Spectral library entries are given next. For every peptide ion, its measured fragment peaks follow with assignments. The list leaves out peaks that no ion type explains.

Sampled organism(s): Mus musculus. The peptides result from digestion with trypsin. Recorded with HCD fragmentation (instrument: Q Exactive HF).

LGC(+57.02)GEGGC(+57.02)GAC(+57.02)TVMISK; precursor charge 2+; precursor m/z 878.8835
129.1027|546 "y1-H2O+"
130.0866|208 "y1-NH3+"
133.0432|876 "imm C(cam)"
147.1130|475 "y1+"
171.1140|92 "b2+"
216.1348|248 "y2-H2O+"
218.0597|358 "internal-GC(+57.02)"
234.1453|1000 "y2+"
331.1438|234 "b3+"
347.1017|197 "internal-C(+57.02)GE"
347.2293|306 "y3+"
404.1230|115 "internal-GC(+57.02)GE"
478.2693|596 "y4+"
577.3388|139 "y5+"
678.3860|197 "y6+"
838.4158|114 "y7+"
966.4749|207 "y9+"
967.4789|246 "y9+ iso1"
1240.5469|179 "y12+"
1241.5481|246 "y12+ iso1"
Match probability: 99%

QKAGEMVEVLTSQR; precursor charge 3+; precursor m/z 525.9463
120.0811|154 "b2-H2O++"
129.0661|106 "internal-AG"
158.0926|68 "y1-NH3+"
175.1192|336 "y1+"
187.1444|105 "internal-LT-CO"
197.1288|114 "internal-LT-H2O"
201.1237|200 "internal-VE-CO"
215.1393|72 "internal-LT"
216.0980|82 "internal-SQ"
229.1186|137 "internal-VE"
239.1501|86 "b2-H2O+"
240.1340|113 "b2-NH3+"
258.1086|106 "internal-AGE"
286.1511|105 "y2-NH3+"
303.1784|71 "y2+"
318.1121|49 "internal-GEM"
368.1935|48 "b4-NH3+"
373.1830|65 "y3-NH3+"
389.1492|105 "internal-AGEM"
390.2100|368 "y3+"
473.2475|48 "y4-H2O+"
474.2312|75 "y4-NH3+"
491.2580|1000 "y4+"
497.2348|82 "b5-NH3+"
586.3326|98 "y5-H2O+"
604.3423|903 "y5+"
627.2933|143 "b6-H2O+"
628.2728|104 "b6-NH3+"
645.3037|91 "b6+"
703.4108|406 "y6+"
726.3635|91 "b7-H2O+"
727.3506|80 "b7-NH3+"
814.4421|101 "y7-H2O+"
832.4545|313 "y7+"
855.4047|119 "b8-H2O+"
873.4163|89 "b8+"
Match probability: 99%

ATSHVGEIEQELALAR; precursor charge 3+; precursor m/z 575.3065
110.0718|406 "imm H"
155.0819|178 "b2-H2O+"
158.0929|222 "y1-NH3+"
173.0924|645 "b2+"
175.1192|1000 "y1+"
229.1301|172 "y2-NH3+"
246.1561|296 "y2+"
359.2408|313 "y3+"
397.1833|204 "b4+"
430.2779|785 "y4+"
468.2572|111 "a5+"
496.2521|208 "b5+"
543.3620|683 "y5+"
672.4065|446 "y6+"
682.3172|544 "b7+"
783.4354|170 "y7-NH3+"
795.4023|135 "b8+"
800.4630|176 "y7+"
924.4400|104 "b9+"
Match probability: 99%